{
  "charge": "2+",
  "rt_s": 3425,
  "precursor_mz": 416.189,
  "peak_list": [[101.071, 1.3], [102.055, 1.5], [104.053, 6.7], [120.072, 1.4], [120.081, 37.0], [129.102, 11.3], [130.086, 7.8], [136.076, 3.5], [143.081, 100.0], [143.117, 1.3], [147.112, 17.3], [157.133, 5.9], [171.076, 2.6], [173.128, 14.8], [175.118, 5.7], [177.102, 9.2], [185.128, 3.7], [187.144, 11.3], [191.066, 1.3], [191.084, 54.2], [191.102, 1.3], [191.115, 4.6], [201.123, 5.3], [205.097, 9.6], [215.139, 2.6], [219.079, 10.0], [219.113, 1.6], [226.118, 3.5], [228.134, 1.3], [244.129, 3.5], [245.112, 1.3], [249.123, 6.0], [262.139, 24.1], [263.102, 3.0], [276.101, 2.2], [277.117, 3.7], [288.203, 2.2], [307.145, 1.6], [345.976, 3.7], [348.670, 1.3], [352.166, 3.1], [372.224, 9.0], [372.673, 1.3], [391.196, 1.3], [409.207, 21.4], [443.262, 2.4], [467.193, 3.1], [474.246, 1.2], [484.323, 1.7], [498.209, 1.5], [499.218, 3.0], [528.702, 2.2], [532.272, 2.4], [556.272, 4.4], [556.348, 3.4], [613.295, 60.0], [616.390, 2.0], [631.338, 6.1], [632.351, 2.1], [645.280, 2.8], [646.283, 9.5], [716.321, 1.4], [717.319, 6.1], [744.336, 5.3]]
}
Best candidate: SMGFFDK (prob. 99%)
Bonds covered: 6 of 6
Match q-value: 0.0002
Source protein: alanine transaminase (AXG93_4620s2190, A0A176VX62)
Residues: 330-336
Order taken from the database: none
Ion assignments:
| m/z | ion |
|---|---|
| 147.112 | y1 |
| 262.139 | y2 |
| 409.207 | y3 |
| 556.272 | y4 |
| 613.295 | y5 |
| 744.336 | y6 |
| 372.673 | y6^2 |
| 219.079 | b2 |
| 276.101 | b3 |
| 129.102 | y1-H2O |
| 130.086 | y1-NH3 |
| 244.129 | y2-H2O |
| 245.112 | y2-NH3 |
| 391.196 | y3-H2O |
| 191.084 | a2 |
| 177.102 | internal GF-CO |
| 205.097 | internal GF |
| 263.102 | internal FD |
| 352.166 | internal GFF |
| 467.193 | internal GFFD |
| 104.053 | M immonium |
| 120.081 | F immonium |

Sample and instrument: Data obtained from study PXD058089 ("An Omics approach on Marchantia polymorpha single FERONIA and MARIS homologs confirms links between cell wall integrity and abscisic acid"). The sample under study is from Marchantia polymorpha. The protein sample was treated with trypsin for digestion. Fragmentation: HCD; instrument: Q Exactive Plus.